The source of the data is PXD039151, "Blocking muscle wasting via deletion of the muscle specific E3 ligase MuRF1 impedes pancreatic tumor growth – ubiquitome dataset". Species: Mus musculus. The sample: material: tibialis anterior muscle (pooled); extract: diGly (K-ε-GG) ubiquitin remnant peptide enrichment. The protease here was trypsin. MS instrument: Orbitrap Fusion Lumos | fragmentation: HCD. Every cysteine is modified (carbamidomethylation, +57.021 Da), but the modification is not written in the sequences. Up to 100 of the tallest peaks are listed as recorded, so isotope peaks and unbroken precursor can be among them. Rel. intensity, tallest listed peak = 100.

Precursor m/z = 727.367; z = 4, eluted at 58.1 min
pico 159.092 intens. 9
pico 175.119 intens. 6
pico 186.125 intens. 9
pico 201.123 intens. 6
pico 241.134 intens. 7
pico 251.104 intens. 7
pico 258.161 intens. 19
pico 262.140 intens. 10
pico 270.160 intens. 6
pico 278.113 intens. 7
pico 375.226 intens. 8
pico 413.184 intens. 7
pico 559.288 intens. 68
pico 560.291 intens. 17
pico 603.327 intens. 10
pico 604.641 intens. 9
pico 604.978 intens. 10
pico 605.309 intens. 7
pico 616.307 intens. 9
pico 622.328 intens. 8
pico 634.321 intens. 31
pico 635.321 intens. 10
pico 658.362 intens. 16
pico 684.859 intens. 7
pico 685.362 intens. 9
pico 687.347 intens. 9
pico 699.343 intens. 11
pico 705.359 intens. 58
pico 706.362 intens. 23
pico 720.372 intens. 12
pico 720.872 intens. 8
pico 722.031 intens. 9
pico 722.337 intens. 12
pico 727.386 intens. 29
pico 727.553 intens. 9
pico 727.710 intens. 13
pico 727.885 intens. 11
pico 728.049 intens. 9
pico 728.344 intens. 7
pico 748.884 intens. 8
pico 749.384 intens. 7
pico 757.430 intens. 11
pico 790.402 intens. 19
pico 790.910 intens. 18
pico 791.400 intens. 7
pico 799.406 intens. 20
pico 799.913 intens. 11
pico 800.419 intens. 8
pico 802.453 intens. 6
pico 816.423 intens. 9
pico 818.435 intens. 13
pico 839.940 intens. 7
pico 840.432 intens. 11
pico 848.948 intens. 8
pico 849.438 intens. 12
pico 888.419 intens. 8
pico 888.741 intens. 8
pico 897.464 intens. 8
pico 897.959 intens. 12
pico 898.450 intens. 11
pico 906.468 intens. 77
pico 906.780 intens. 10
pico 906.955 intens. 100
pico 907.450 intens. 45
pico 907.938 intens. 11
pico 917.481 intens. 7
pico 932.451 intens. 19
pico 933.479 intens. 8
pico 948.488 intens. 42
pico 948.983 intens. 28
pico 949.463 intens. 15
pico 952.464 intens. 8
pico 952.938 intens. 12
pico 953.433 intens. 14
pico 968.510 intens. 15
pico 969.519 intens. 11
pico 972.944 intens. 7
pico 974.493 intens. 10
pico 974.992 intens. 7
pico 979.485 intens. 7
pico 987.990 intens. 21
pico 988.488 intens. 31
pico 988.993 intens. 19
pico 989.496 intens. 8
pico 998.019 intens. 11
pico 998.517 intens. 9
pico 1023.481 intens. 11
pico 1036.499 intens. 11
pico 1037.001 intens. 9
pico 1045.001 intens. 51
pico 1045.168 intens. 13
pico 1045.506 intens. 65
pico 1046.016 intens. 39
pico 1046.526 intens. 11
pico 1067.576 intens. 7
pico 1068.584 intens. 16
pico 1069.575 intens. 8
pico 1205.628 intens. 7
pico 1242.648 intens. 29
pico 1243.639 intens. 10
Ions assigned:
mz,ion
262.14,y2
375.23,y3
634.32,y5
705.36,y6
818.44,y7
186.13,b2
622.33,b6
1068.58,b10
1205.63,b11
603.33,b11^2
684.86,b12^2
720.37,b13^2
748.88,b14^2
799.41,b15^2
848.95,b16^2
906.47,b17^2
604.64,b17^3
987.99,b18^2
1045.00,b19^2
559.29,y4-18
616.31,y5-18
687.35,y6-18
790.40,b15-18^2
839.94,b16-18^2
840.43,b16-17^2
897.46,b17-18^2
897.96,b17-17^2
979.49,b18-17^2
1036.50,b19-17^2
201.12,int. SL
278.11,int. YN
159.09,immonium W
560.29,y4-18 13C
604.98,b17^3 13C
605.31,b17^3 13C2
635.32,y5 13C
685.36,b12^2 13C
706.36,y6 13C
720.87,b13^2 13C
749.38,b14^2 13C
790.91,b15-18^2 13C
799.91,b15^2 13C
800.42,b15^2 13C2
988.49,b18^2 13C
988.99,b18^2 13C2
989.50,b18^2 13C3
1037.00,b19-17^2 13C
1045.51,b19^2 13C
1046.02,b19^2 13C2
1046.53,b19^2 13C3
Putative peptide: GKVEAHFSLVHYAGTVDYNIAGW[+15.9949]LDK
Assignment confidence: fairly high
Modified residues: oxidation on W23
Formula: C134H196N34O39
Calculated monoisotopic mass: 2905.4399 Da
Matched intensity: 55%
Bonds covered: 16 of 25
Protein: Myosin-1 (Myh1, Q5SX40)
Measured neutral mass: 2905.439 Da
Order not shown by the fragments: G1-K2, V3-H6, F7-V10, G22-W23, D25-K26